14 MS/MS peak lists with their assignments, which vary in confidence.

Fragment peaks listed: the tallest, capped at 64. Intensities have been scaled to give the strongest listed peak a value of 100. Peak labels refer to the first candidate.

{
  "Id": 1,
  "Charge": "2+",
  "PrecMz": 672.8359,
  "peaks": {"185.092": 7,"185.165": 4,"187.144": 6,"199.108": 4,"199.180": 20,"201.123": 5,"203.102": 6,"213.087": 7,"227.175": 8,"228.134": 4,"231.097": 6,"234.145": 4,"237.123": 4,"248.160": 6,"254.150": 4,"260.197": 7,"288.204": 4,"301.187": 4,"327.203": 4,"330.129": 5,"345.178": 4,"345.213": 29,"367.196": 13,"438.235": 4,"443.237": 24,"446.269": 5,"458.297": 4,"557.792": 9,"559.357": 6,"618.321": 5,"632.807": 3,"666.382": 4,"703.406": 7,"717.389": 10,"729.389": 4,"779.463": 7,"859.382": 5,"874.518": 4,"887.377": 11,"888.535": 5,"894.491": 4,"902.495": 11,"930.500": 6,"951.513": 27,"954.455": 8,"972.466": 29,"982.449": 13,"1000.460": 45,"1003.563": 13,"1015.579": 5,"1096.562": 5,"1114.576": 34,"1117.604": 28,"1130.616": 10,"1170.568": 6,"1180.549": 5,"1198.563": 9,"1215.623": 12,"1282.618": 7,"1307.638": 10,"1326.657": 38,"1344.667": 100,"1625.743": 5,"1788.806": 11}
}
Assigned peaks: no ion series assigned
Possible identities: none found

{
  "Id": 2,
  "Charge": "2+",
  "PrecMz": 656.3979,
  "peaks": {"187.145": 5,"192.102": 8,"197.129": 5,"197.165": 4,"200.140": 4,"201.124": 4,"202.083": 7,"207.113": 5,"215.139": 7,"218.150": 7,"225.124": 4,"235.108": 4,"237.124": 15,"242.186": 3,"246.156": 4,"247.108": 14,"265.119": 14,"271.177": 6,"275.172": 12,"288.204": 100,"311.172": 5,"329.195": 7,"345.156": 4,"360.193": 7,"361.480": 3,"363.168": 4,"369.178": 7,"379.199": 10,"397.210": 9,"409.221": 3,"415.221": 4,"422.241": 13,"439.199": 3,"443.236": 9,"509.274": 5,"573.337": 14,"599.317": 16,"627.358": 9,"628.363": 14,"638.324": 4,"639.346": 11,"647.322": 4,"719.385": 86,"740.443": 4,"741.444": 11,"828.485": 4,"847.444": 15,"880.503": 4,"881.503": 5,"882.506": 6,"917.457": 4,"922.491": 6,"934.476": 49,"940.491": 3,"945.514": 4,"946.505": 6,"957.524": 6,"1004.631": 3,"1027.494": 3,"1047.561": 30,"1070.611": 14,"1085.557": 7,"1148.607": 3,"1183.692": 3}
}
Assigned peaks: 218.150 [y2+ +AK], 828.485 [y8+], 957.524 [y9+ +E], 1070.611 [y10+ +I], 1183.692 [y11+ +I], 242.186 [b2+ +KI], 200.140 [y2-H2O+], 201.124 [y2-NH3+], 940.491 [y9-NH3+]
Possible identities:
#1 KIIEEAPVTIAK (prob. 80%)

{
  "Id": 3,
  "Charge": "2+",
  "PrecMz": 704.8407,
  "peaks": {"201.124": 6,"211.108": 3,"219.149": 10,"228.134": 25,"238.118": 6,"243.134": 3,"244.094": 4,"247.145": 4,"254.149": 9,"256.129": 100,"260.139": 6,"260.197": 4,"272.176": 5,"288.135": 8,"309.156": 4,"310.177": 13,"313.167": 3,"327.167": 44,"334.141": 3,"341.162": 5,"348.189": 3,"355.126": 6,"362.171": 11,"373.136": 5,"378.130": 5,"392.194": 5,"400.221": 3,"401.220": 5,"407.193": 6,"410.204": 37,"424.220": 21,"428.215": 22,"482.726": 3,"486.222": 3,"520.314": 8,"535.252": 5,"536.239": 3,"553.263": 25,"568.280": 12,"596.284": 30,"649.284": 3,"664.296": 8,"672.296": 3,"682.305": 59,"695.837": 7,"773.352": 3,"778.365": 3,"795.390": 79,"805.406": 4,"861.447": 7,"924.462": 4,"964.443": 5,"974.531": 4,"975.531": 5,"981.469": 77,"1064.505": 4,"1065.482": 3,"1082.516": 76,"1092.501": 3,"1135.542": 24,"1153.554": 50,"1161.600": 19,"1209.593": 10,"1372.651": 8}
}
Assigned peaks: 310.177 [y2+ +YK], 424.220 [y3+ +N], 553.263 [y4+ +E], 682.305 [y5+ +E], 795.390 [y6+ +I], 981.469 [y7+ +W], 1082.516 [y8+ +T], 1153.554 [y9+ +A], 256.129 [b2+ +[+27.9949]-QV], 327.167 [b3+ +A], 428.215 [b4+ +T], 407.193 [y3-NH3+], 535.252 [y4-H2O+], 536.239 [y4-NH3+], 664.296 [y5-H2O+], 778.365 [y6-NH3+], 964.443 [y7-NH3+], 482.726 [y7-NH3++], 1064.505 [y8-H2O+], 1065.482 [y8-NH3+], 1135.542 [y9-H2O+], 568.280 [y9-H2O++], 238.118 [b2-H2O+], 309.156 [b3-H2O+], 410.204 [b4-H2O+], 596.284 [b5-H2O+], 228.134 [a2+], 400.221 [a4+], 695.837 [precursor-H2O++], 243.134 [int. IE], 244.094 [int. EN], 260.139 [int. TW-CO], 288.135 [int. TW], 355.126 [int. EEN-H2O], 373.136 [int. EEN], 401.220 [int. TWI], 486.222 [int. IEEN]
Possible identities:
#1 [+27.9949]-QVATWIEENYK (prob. 90%)

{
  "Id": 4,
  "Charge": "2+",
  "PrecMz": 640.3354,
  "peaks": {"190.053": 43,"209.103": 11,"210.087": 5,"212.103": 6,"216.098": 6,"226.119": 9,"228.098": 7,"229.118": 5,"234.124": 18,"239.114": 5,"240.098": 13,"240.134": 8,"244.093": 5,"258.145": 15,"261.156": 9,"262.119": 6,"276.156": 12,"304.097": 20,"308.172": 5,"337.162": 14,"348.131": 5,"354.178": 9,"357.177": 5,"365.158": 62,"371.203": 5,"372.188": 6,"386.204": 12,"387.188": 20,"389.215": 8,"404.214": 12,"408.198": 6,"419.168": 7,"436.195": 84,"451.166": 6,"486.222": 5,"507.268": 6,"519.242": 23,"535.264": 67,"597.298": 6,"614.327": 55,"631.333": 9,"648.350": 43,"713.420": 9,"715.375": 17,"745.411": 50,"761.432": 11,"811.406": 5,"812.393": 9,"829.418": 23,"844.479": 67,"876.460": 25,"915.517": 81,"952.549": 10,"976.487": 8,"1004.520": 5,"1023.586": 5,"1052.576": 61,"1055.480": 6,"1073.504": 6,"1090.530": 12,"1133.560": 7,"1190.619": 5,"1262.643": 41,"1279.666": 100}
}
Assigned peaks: 276.156 [y2+ +EK], 404.214 [y3+ +Q], 519.242 [y4+ +D], 745.411 [y6+ +IL], 844.479 [y7+ +V], 915.517 [y8+ +A], 1052.576 [y9+ +H], 228.098 [b2+ +[+27.9949]-AQ], 365.158 [b3+ +H], 436.195 [b4+ +A], 535.264 [b5+ +V], 648.350 [b6+ +I], 761.432 [b7+ +L], 876.460 [b8+ +D], 1004.520 [b9+ +Q], 1133.560 [b10+ +E], 258.145 [y2-H2O+], 386.204 [y3-H2O+], 387.188 [y3-NH3+], 210.087 [b2-H2O+], 348.131 [b3-NH3+], 419.168 [b4-NH3+], 337.162 [a3+], 408.198 [a4+], 507.268 [a5+], 631.333 [precursor-H2O++], 1279.666 [precursor+], 209.103 [int. HA], 216.098 [int. DQ-CO], 229.118 [int. LD], 244.093 [int. DQ], 308.172 [int. HAV], 357.177 [int. LDQ], 486.222 [int. LDQE]
Possible identities:
#1 [+27.9949]-AQHAVILDQEK (prob. 85%)

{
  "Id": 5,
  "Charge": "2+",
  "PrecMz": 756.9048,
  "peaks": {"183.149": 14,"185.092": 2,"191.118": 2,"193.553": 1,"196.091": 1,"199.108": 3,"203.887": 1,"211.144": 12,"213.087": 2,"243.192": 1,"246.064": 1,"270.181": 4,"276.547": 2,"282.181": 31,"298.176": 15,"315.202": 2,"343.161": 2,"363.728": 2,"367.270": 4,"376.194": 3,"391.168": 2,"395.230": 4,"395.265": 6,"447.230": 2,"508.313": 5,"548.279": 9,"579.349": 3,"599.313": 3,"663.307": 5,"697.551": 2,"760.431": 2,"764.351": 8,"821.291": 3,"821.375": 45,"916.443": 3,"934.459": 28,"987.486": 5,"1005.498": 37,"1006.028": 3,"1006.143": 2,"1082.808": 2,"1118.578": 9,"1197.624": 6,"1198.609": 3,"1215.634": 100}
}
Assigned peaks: 376.194 [y4+], 447.230 [y5+ +A], 548.279 [y6+ +T], 663.307 [y7+ +D], 764.351 [y8+ +T], 821.375 [y9+ +G], 934.459 [y10+ +L], 1005.498 [y11+ +A], 1118.578 [y12+ +I], 1215.634 [y13+ +P], 199.108 [b2+ +[+27.9949]-GI], 298.176 [b3+ +V], 395.230 [b4+ +P], 508.313 [b5+ +I], 579.349 [b6+ +A], 916.443 [y10-H2O+], 987.486 [y11-H2O+], 1197.624 [y13-H2O+], 1198.609 [y13-NH3+], 599.313 [y13-H2O++], 270.181 [a3+], 183.149 [int. PI-CO], 211.144 [int. PI], 282.181 [int. PIA], 395.265 [int. PIAL]
Possible identities:
#1 [+27.9949]-GIVPIALGTDTAGSGR (prob. 90%)

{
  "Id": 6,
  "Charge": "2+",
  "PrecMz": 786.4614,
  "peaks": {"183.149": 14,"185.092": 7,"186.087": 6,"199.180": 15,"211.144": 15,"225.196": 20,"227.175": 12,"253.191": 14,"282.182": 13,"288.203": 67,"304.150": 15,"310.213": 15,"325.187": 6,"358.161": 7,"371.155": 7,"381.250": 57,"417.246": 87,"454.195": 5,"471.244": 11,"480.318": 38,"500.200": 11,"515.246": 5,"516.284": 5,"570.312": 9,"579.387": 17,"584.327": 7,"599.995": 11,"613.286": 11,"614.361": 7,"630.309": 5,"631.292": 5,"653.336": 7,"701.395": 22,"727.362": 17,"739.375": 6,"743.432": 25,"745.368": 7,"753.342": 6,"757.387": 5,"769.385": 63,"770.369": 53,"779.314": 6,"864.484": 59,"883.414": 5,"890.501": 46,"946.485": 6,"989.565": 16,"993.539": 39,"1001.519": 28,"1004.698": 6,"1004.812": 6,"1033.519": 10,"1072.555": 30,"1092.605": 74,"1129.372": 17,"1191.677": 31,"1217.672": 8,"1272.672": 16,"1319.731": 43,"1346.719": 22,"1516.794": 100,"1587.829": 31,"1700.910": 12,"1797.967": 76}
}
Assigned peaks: 993.539 [y9+], 1092.605 [y10+ +V], 1191.677 [y11+ +V], 1319.731 [y13+ +GA], 253.191 [b2+ +[+26.0157]-LL], 310.213 [b3+ +G], 381.250 [b4+ +A], 480.318 [b5+ +V], 579.387 [b6+ +V], 225.196 [a2+], 282.182 [int. PLA]
Possible identities:
#1 [+26.0157]-LLGAVVEPLADIAHK (prob. 35%)

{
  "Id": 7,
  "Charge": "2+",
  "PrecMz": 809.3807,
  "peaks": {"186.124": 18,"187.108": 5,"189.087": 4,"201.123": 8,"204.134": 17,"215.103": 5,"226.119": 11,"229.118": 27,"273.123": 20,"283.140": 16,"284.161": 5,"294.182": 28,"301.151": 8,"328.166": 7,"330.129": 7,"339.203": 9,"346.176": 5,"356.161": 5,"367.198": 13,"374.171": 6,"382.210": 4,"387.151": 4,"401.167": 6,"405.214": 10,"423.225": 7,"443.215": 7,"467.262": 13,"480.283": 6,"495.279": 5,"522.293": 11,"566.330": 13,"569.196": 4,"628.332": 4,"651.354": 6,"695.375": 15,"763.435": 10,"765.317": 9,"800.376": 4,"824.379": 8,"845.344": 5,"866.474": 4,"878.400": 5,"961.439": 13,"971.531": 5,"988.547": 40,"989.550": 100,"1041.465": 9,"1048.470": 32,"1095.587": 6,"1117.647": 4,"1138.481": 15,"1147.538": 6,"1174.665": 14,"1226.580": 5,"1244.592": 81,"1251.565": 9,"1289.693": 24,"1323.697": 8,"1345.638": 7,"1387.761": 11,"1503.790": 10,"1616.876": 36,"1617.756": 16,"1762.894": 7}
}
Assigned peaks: 204.134 [y2+ +GK], 367.198 [y3+ +Y], 480.283 [y4+ +L], 824.379 [y7+ +NDD], 961.439 [y8+ +H], 1048.470 [y9+ +S], 1147.538 [y10+ +V], 1244.592 [y11+ +P], 1345.638 [y12+ +T], 273.123 [b2+ +[+27.9949]-FP], 374.171 [b3+ +T], 1138.481 [b10+], 1251.565 [b11+ +L], 186.124 [y2-H2O+], 187.108 [y2-NH3+], 1226.580 [y11-H2O+], 356.161 [b3-H2O+], 346.176 [a3+], 800.376 [precursor-H2O++], 1617.756 [precursor+], 284.161 [int. PVS]
Possible identities:
#1 [+27.9949]-FPTPVSHNDDLYGK (prob. 75%)

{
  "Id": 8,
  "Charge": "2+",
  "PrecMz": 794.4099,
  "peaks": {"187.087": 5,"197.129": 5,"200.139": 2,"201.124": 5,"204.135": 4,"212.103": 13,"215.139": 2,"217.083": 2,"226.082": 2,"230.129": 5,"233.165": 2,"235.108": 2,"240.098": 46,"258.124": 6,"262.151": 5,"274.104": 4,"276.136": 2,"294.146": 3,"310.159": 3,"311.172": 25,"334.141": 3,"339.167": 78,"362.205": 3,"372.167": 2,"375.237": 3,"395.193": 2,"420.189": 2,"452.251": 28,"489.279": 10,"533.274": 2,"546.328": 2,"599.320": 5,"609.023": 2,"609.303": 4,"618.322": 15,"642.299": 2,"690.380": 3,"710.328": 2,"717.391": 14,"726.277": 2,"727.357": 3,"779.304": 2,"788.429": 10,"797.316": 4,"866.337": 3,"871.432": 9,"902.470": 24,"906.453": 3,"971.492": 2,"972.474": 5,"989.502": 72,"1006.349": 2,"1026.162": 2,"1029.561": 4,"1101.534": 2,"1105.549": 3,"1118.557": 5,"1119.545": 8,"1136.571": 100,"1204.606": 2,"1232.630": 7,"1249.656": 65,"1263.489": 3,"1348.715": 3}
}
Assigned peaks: 262.151 [y2+ +SR], 375.237 [y3+ +L], 489.279 [y4+ +N], 618.322 [y5+ +E], 717.391 [y6+ +V], 788.429 [y7+ +A], 902.470 [y8+ +N], 989.502 [y9+ +S], 1136.571 [y10+ +F], 1249.656 [y11+ +L], 1348.715 [y12+ +V], 240.098 [b2+ +[+27.9949]-NP], 339.167 [b3+ +V], 452.251 [b4+ +L], 599.320 [b5+ +F], 871.432 [b8+ +SNA], 971.492 [y9-H2O+], 972.474 [y9-NH3+], 1118.557 [y10-H2O+], 1119.545 [y10-NH3+], 1232.630 [y11-NH3+], 212.103 [a2+], 311.172 [a3+], 197.129 [int. PV], 201.124 [int. LS], 235.108 [int. FS], 420.189 [int. FSNA]
Possible identities:
#1 [+27.9949]-NPVLFSNAVENLSR (prob. 90%)

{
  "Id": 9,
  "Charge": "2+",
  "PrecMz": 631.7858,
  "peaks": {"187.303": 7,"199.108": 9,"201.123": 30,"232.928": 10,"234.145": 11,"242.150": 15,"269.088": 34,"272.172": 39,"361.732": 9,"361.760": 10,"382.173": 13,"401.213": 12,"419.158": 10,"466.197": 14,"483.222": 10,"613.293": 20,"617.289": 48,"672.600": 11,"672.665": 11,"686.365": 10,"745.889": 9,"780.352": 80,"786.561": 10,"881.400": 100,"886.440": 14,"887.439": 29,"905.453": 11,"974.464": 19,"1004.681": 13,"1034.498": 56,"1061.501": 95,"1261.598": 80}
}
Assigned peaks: 272.172 [y2+ +PR], 401.213 [y3+ +E], 617.289 [y5+ +SE], 780.352 [y6+ +Y], 881.400 [y7+ +T], 269.088 [b3+ +N[-17.0265]GN], 382.173 [b4+ +I], 483.222 [b5+ +T], 466.197 [b5-NH3+]
Possible identities:
#1 N[-17.0265]GNITYSEEPR (prob. 35%)
#2 NGN[-17.0265]ITYSEEPR (prob. 35%)
The peaks do not settle the modification site.

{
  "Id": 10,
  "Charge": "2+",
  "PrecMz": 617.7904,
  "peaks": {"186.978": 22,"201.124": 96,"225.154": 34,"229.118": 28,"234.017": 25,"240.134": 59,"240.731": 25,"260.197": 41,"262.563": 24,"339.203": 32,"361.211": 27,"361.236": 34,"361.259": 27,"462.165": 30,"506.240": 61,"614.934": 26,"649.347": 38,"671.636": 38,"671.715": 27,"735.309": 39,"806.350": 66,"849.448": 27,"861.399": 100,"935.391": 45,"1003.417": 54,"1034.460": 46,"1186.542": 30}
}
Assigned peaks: 506.240 [y4+], 735.309 [y6+ +NN[+0.9840]], 806.350 [y7+ +A], 935.391 [y8+ +E], 1034.460 [y9+ +V], 201.124 [b2+ +SI]
Possible identities:
#1 SIVEANN[+0.9840]NMNK (prob. 75%)
#2 SIVEAN[+0.9840]NNMNK (prob. 15%)
The peaks do not settle the modification site.

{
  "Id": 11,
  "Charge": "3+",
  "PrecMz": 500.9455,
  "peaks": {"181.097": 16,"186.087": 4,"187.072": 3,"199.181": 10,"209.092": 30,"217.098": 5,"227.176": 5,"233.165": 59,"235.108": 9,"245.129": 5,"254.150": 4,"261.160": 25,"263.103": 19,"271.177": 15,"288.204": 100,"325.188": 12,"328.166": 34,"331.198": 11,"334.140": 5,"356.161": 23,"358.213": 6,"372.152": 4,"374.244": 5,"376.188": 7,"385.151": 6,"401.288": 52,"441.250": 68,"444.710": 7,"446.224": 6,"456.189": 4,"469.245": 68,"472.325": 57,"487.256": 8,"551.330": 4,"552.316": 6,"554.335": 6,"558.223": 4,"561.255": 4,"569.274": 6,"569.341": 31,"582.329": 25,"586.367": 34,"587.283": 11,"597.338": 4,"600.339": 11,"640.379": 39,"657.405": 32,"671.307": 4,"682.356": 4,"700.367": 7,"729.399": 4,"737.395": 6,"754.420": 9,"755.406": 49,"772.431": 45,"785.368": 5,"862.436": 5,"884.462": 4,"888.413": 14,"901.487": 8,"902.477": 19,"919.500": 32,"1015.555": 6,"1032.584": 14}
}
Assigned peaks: 288.204 [y2+ +LR], 401.288 [y3+ +I], 472.325 [y4+ +A], 586.367 [y5+ +N], 657.405 [y6+ +A], 772.431 [y7+ +D], 919.500 [y8+ +F], 1032.584 [y9+ +L], 209.092 [b2+ +[-18.0106]-EP], 356.161 [b3+ +F], 469.245 [b4+ +L], 582.329 [b5+ +L], 729.399 [b6+ +F], 271.177 [y2-NH3+], 569.341 [y5-NH3+], 640.379 [y6-NH3+], 754.420 [y7-H2O+], 755.406 [y7-NH3+], 901.487 [y8-H2O+], 902.477 [y8-NH3+], 1015.555 [y9-NH3+], 181.097 [a2+], 328.166 [a3+], 441.250 [a4+], 554.335 [a5+], 186.087 [int. AN], 187.072 [int. DA], 199.181 [int. LL-CO], 227.176 [int. LL], 233.165 [int. FL-CO], 235.108 [int. FD-CO], 245.129 [int. PF], 261.160 [int. FL], 263.103 [int. FD], 334.140 [int. FDA], 358.213 [int. PFL], 372.152 [int. DANA], 374.244 [int. FLL], 376.188 [int. LFD]
Possible identities:
#1 [-18.0106]-EPFLLFDANAILR (prob. 75%)

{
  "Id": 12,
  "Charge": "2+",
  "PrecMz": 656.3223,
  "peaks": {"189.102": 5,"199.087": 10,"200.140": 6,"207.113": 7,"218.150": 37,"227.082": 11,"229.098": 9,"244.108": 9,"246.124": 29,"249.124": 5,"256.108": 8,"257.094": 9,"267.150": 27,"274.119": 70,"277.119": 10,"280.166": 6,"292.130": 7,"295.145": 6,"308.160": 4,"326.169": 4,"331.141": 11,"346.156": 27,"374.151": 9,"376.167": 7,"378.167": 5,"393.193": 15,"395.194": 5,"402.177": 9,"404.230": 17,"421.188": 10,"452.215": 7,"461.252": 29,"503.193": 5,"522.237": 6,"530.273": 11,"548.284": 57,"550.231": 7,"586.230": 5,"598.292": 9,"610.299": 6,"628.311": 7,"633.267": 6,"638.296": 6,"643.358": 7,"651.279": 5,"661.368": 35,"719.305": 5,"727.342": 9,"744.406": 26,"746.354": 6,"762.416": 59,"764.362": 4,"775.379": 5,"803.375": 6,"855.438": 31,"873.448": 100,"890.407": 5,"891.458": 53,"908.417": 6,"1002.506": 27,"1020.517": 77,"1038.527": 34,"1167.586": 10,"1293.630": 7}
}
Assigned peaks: 218.150 [y2+ +AK], 404.230 [y3+ +W], 461.252 [y4+ +G], 548.284 [y5+ +S], 661.368 [y6+ +L], 762.416 [y7+ +T], 873.448 [y8+ +E[-18.0106]], 1020.517 [y9+ +F], 1167.586 [y10+ +F], 292.130 [b3+ +GSF], 550.231 [b5+ +FE[-18.0106]], 651.279 [b6+ +T], 764.362 [b7+ +L], 908.417 [b9+ +SG], 200.140 [y2-H2O+], 530.273 [y5-H2O+], 643.358 [y6-H2O+], 744.406 [y7-H2O+], 855.438 [y8-H2O+], 1002.506 [y9-H2O+], 274.119 [b3-H2O+], 421.188 [b4-H2O+], 633.267 [b6-H2O+], 746.354 [b7-H2O+], 890.407 [b9-H2O+], 522.237 [a5+], 244.108 [int. GW], 267.150 [int. FF-CO], 295.145 [int. FF], 308.160 [int. E[-18.0106]TL-H2O], 326.169 [int. E[-18.0106]TL], 331.141 [int. SGW], 402.177 [int. SGWA]
Possible identities:
#1 GSFFE[-18.0106]TLSGWAK (prob. 70%)
#2 GSFFET[-18.0106]LSGWAK (prob. 15%)
The peaks do not settle the modification site.

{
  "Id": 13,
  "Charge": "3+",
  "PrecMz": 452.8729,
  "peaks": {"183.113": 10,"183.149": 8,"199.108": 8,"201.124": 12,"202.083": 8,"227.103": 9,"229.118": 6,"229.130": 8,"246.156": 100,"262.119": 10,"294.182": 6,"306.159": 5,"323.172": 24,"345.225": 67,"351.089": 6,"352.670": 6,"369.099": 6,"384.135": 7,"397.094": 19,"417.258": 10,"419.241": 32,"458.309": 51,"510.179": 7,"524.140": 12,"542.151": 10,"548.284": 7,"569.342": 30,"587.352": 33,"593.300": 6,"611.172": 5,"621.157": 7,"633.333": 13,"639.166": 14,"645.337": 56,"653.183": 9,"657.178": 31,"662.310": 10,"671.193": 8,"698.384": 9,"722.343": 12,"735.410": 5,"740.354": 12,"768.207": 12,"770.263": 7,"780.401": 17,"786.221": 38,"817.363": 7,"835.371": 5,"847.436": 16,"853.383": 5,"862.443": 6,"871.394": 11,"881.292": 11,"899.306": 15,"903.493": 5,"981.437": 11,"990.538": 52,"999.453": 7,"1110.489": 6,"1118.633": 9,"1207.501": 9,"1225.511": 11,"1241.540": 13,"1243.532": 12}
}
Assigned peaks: 246.156 [y2+ +AR], 345.225 [y3+ +V], 458.309 [y4+ +L], 587.352 [y5+ +E], 294.182 [y5++], 740.354 [y6+ +E[+23.9581]], 871.394 [y7+ +M], 999.453 [y8+ +Q], 1243.532 [y10+ +DE], 229.118 [b2+ +LD], 770.263 [b6+], 899.306 [b7+ +E], 229.130 [y2-NH3+], 569.342 [y5-H2O+], 722.343 [y6-H2O+], 853.383 [y7-H2O+], 981.437 [y8-H2O+], 1110.489 [y9-H2O+], 1225.511 [y10-H2O+], 881.292 [b7-H2O+], 201.124 [a2+], 542.151 [int. EQME[+23.9581]]
Possible identities:
#1 LDEQMEELVAR plus an aluminium ion in place of three protons (+23.958 Da), site not determined (prob. 90%)

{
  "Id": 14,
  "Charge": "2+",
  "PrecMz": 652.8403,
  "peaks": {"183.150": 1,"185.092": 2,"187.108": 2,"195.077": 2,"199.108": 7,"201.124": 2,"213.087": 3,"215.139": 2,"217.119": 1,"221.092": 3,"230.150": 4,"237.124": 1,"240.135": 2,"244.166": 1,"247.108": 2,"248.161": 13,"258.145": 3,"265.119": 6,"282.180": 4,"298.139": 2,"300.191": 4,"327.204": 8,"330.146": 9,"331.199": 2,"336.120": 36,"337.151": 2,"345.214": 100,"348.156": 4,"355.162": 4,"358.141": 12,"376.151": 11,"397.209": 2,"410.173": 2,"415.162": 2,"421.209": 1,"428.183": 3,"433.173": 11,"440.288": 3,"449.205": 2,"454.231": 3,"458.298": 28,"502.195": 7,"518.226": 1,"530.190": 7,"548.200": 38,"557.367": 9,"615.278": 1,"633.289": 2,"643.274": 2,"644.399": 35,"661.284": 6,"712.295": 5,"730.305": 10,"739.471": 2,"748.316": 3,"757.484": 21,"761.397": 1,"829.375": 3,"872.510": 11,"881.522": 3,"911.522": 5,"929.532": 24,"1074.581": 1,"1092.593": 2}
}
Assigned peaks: 248.161 [y2+ +TK], 345.214 [y3+ +P], 458.298 [y4+ +L], 557.367 [y5+ +V], 644.399 [y6+ +S], 757.484 [y7+ +L], 872.510 [y8+ +D], 929.532 [y9+ +G], 1092.593 [y10+ +Y], 213.087 [b2+ +[-18.0106]-ET], 376.151 [b3+ +Y], 433.173 [b4+ +G], 548.200 [b5+ +D], 661.284 [b6+ +L], 748.316 [b7+ +S], 230.150 [y2-H2O+], 327.204 [y3-H2O+], 440.288 [y4-H2O+], 739.471 [y7-H2O+], 911.522 [y9-H2O+], 1074.581 [y10-H2O+], 195.077 [b2-H2O+], 358.141 [b3-H2O+], 415.162 [b4-H2O+], 530.190 [b5-H2O+], 643.274 [b6-H2O+], 730.305 [b7-H2O+], 829.375 [b8-H2O+], 185.092 [a2+], 348.156 [a3+], 633.289 [a6+], 187.108 [int. SV], 199.108 [int. PT], 201.124 [int. LS], 221.092 [int. YG], 237.124 [int. TY-CO], 247.108 [int. TY-H2O], 265.119 [int. TY], 282.180 [int. LSV-H2O], 300.191 [int. LSV], 336.120 [int. YGD], 449.205 [int. YGDL]
Possible identities:
#1 [-18.0106]-ETYGDLSVLPTK (prob. 75%)

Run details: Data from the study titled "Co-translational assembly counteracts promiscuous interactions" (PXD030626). The sample was prepared from Saccharomyces cerevisiae. Proteins were cut into peptides with trypsin. Note that the instrument was Orbitrap Fusion Lumos. Processing: isotope clusters collapsed and converted to charge 1; other peaks left as measured.